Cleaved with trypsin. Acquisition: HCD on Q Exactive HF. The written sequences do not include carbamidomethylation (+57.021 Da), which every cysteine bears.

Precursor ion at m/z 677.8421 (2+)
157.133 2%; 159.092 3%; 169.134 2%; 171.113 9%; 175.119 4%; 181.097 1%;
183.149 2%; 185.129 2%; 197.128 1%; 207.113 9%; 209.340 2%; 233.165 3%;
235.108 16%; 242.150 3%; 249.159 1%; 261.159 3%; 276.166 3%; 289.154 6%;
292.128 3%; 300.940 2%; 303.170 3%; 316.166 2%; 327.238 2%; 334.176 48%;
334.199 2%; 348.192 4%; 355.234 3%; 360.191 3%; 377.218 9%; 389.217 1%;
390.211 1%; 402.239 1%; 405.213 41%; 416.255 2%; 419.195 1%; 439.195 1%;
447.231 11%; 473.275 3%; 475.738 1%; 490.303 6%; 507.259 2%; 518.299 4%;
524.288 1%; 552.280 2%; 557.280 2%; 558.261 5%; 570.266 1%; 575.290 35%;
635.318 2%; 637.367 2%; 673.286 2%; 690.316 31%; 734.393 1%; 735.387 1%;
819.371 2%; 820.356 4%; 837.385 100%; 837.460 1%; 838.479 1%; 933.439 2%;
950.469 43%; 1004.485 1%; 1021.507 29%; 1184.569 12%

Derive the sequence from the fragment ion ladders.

The precursor at m/z 677.8421 with charge 2+ has a neutral mass of 1353.670 Da.

y ladder from the C-terminus, baseline water + proton = 19.018:
y1 175.119: +156.101 = R
y2 276.166: +101.047 = T
y3 390.211: +114.045 = N
y4 447.231: +57.020 = G
y5 575.290: +128.059 = Q
y6 690.316: +115.026 = D
y7 837.385: +147.069 = F
y8 950.469: +113.084 = L/I
y9 1021.507: +71.038 = A
y10 1184.569: +163.062 = Y
Difference between MH+ and the last y ion: 170.11 = a gap that may be A + V, or G + L/I (this step gives no order)

From the N-terminus, the b series, with one proton (1.007) as its origin:
b2 171.113: +170.106 = a gap that may be A + V, or G + L/I (this step gives no order)
b3 334.176: +163.063 = Y
b4 405.213: +71.037 = A
b5 518.299: +113.086 = L/I

Combined: [gap 170.106]YALFDQGNTR. These steps give only the mass of each gap. I and L are not distinguished.

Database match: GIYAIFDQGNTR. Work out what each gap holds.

GI accounts for the 170.106 gap (calc. 170.106).
Peptide mass: 1353.668 Da (calculated).

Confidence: very high
Peak labels: 157.133 is internal AI-CO; 171.113 is b2; 175.119 is y1; 185.129 is internal AI; 207.113 is internal YA-CO; 233.165 is internal IF-CO; 235.108 is internal YA; 261.159 is internal IF; 276.166 is y2; 316.166 is b3-H2O; 334.176 is b3; 348.192 is internal IYA; 377.218 is a4; 390.211 is y3; 405.213 is b4; 419.195 is y7²⁺; 447.231 is y4; 475.738 is y8²⁺; 490.303 is a5; 518.299 is b5; 557.280 is y5-H2O; 558.261 is y5-NH3; 575.290 is y5; 673.286 is y6-NH3; 690.316 is y6; 819.371 is y7-H2O; 820.356 is y7-NH3; 837.385 is y7; 933.439 is y8-NH3; 950.469 is y8; 1004.485 is y9-NH3; 1021.507 is y9; 1184.569 is y10